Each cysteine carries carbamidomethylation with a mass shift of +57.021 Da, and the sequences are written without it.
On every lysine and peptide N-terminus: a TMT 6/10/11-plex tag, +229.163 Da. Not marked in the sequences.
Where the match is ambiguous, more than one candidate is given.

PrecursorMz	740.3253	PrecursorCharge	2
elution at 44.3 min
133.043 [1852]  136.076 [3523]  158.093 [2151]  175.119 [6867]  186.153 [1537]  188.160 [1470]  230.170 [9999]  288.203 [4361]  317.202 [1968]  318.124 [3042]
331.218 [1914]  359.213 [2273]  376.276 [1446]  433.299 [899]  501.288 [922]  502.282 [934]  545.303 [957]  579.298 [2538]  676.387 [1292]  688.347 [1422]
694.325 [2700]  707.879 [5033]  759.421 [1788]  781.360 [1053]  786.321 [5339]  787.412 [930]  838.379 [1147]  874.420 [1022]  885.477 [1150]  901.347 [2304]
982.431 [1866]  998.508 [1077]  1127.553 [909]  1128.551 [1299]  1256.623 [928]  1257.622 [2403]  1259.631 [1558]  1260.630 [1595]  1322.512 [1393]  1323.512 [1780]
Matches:
- SFDDSGSGYCR - 99%
Mods: only the fixed ones; Formula: C58[13C]4H91N16[15N]O23S; Calculated monoisotopic mass: 1478.6299 Da; Precursor error: +4.2 ppm; Intensity explained: 52%; Cleavages seen: 7 of 10; Source protein: Fatty acid synthase (Fasn, P19096); Position in protein: 214-224; Taxon: Mus musculus; Order taken from the database: F2-D3, S7-G8, Y9-C10
Marked peaks:
133.04	C(cam) immonium
136.08	Y immonium
158.09	y1-NH3
175.12	y1
230.17	whole tag
317.20	b1
318.12	y2-NH3
579.30	b3
694.33	b4
781.36	b5
786.32	y7
838.38	b6
901.35	y8
982.43	b8

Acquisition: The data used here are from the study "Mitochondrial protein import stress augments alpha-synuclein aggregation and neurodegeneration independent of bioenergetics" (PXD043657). The sample originates from Mus musculus. The sample: material: spinal cord, Triton X-100 insoluble fraction; extract: 0.5% Triton X-100 insoluble fraction. The protease used was trypsin. Analysis was carried out on Orbitrap Fusion Lumos.